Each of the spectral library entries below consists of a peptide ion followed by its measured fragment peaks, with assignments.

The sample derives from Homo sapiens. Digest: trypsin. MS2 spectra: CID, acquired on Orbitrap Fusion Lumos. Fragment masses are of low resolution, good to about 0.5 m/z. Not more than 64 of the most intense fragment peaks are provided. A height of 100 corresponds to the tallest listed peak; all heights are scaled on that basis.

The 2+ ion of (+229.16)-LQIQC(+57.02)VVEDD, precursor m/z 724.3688
230.19;9
249.10;6 (y2)
344.13;8
360.11;10 (y3-H2O)
376.27;41
377.28;10
378.18;23 (y3)
390.23;7
412.71;8
440.78;22
471.34;7 (b2)
477.19;23 (y4)
486.32;32
489.38;10
490.32;7
495.27;8
503.20;9
523.33;26
535.82;77
566.30;5 (b3-H2O)
576.25;7 (y5)
584.46;19 (b3)
600.35;34
603.26;7
616.34;15
657.84;15
658.94;8
662.43;6
667.07;7
671.04;7
694.41;8 (b4-H2O)
702.89;13
703.72;6
706.43;20
707.66;51
709.19;8
712.52;45 (b4)
713.54;6 (b4 M+1)
715.43;35 (precursor-H2O(2+))
733.42;9
736.28;9 (y6)
786.41;9
798.03;5
804.48;6
805.50;7
806.53;6
832.46;14
833.40;6
841.04;6
841.86;6
864.39;13 (y7)
872.45;14 (b5)
873.48;11
889.71;16
898.23;7
914.01;7
945.51;14
971.54;82 (b6)
972.54;5 (b6 M+1)
1058.61;11
1070.69;100 (b7)
1072.42;8
1199.61;11 (b8)
1290.55;6
Est. probability: 0.99

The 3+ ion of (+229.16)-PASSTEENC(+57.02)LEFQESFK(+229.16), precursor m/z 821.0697
376.26;38 (y1)
489.49;8
498.76;7
507.77;9 (y6(2+))
523.36;32 (y2)
557.89;6
592.23;7
603.33;24 (b9(2+))
610.38;49 (y3)
614.26;16
629.19;7 (y8(2+))
642.48;11
659.73;12 (b10(2+))
715.63;15 (b11-H2O(2+))
721.38;11 (y4-H2O)
724.37;46 (b11(2+))
739.36;35 (y4)
757.09;8 (y10-H2O(2+))
758.94;7
767.29;6
770.99;9
788.81;17 (b12-H2O(2+))
789.46;51
791.94;11
793.78;9
797.15;11
797.84;15 (b12(2+))
798.84;9
800.00;100
801.00;11
802.66;18
803.50;11
805.02;6
806.50;7
809.05;22
812.28;22
849.05;6
849.90;9
860.46;9
867.49;17 (y5)
874.54;6
889.12;6
917.68;7
923.48;9
926.50;94 (b14(2+))
931.44;10 (b7)
947.30;8
960.79;12
969.96;21 (b15(2+))
997.53;10 (y6-NH3)
1014.56;18 (y6)
1034.51;47 (b16-H2O(2+))
1035.78;7
1042.38;8
1043.43;7
1045.49;11 (b8)
1143.54;10 (y7)
1168.73;7
1205.45;9 (b9)
1312.70;14
1318.67;9 (b10)
1447.62;34 (b11)
1448.70;7 (b11 M+1)
1594.67;10 (b12)
Est. probability: 0.99